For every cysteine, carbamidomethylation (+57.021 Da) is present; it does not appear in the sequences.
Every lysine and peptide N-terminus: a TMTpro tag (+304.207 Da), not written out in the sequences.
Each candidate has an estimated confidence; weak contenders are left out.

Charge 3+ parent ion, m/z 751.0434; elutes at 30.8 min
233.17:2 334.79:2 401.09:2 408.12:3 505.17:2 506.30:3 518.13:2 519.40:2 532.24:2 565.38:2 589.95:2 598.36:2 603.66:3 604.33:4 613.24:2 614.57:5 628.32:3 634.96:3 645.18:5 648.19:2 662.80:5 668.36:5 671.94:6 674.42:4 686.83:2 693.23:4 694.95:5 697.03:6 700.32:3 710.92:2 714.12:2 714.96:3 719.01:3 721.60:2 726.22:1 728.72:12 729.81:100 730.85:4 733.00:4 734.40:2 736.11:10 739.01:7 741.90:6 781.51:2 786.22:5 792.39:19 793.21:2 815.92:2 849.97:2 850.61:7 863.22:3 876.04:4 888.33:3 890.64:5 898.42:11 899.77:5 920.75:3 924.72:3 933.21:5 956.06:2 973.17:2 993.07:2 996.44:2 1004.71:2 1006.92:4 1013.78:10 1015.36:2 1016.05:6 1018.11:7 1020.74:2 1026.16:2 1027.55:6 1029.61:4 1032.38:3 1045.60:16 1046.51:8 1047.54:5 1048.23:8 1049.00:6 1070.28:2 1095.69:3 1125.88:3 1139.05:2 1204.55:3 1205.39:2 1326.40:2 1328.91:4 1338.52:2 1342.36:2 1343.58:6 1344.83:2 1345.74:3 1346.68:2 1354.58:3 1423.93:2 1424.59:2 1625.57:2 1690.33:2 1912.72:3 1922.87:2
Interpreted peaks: y3 401.09 | y9++ 728.72 | y11++ 792.39 | y12++ 849.97 | b3 668.36 | b7++ 694.95 | b10++ 890.64
Candidates:
  TM(+15.99)DAGCKPYMAPER: 90%
Molecular formula: C83[13C]14H157N21[15N]4O29S3
Mass error: -0.4 ppm
Explained intensity: 10%
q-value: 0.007
Protein: Dual specificity mitogen-activated protein kinase kinase 3 (MAP2K3, P46734)
Residues: 222-235
Organism: Homo sapiens
Residues the ladder does not order: T1-M2, A4-G5, C6-K7, P8-M10, P12-R14

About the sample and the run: The sample was sourced from Homo sapiens. The sample: strain: HEK293T; material: cell lysate, soluble fraction after heating; treatment: thermal gradient 42-62 °C (PISA); fraction: 3. Digestion enzyme: trypsin. The measurements used Orbitrap Eclipse as the mass spectrometer and CID for fragmentation. Fragment tolerance: 0.5 m/z.